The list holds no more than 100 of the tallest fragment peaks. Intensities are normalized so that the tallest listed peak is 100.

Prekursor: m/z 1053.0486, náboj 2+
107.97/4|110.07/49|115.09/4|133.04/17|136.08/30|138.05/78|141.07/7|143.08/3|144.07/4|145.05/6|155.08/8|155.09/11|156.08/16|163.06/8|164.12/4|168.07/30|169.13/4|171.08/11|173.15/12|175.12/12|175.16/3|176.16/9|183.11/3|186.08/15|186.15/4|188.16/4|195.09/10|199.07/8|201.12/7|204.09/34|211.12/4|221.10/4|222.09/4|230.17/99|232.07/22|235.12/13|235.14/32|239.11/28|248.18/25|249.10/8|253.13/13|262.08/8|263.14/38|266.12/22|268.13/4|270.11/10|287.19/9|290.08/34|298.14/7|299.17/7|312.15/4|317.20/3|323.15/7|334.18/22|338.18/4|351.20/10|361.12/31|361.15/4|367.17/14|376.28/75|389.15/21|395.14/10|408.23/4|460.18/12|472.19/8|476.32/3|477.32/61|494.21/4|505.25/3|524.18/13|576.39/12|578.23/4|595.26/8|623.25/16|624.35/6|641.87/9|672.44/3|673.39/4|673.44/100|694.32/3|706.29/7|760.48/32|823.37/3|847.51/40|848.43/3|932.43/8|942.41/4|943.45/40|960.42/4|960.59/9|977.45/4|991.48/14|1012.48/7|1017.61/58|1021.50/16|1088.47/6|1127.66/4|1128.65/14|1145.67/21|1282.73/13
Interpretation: VYAC(cam)EVTHQGLSSPVTK(tmt), 0.99
Mass error: +0.0 ppm; Bonds covered: 14 of 16; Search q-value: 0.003; Order taken from the database: V1-Y2, V6-T7
Marked peaks: y1+ +K(tmt) 376.28 | y2+ +T 477.32 | y3+ +V 576.39 | y4+ +P 673.44 | y5+ +S 760.48 | y6+ +S 847.51 | y7+ +L 960.59 | y8+ +G 1017.61 | y9+ +Q 1145.67 | y10+ +H 1282.73 | y10++ 641.87 | b2+ +VY 263.14 | b3+ +A 334.18 | b4+ +C(cam) 494.21 | b5+ +E 623.25 | b7+ +VT 823.37 | b8+ +H 960.42 | b9+ +Q 1088.47 | y9-H2O+ 1127.66 | y9-NH3+ 1128.65 | b8-H2O+ 942.41 | a2+ 235.14 | a5+ 595.26 | a8+ 932.43 | internal-VT-H2O 183.11 | internal-VT 201.12 | internal-TH-CO 211.12 | internal-TH-H2O 221.10 | internal-AC(cam) 232.07 | internal-TH 239.11 | internal-C(cam)E-CO 262.08 | internal-HQ 266.12 | internal-C(cam)E 290.08 | internal-QGL 299.17 | internal-HQG 323.15 | internal-VTH 338.18 | internal-AC(cam)E 361.12 | internal-THQ 367.17 | internal-C(cam)EV 389.15 | internal-YAC(cam) 395.14 | internal-AC(cam)EV 460.18 | internal-YAC(cam)E 524.18 | H immonium 110.07 | C(cam) immonium 133.04 | Y immonium 136.08 | intact tag 230.17

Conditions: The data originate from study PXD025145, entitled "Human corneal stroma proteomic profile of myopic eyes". The sample analysed here came from Homo sapiens. Sample details: run type: fraction series; material: corneal stroma tissue (surgical lenticule); clinical group: myopia; tmt channels: low myopia (3 pools) and high myopia (3 pools); fraction: fraction 5. The protease here was trypsin. Precursors were fragmented using HCD; instrument: Q Exactive.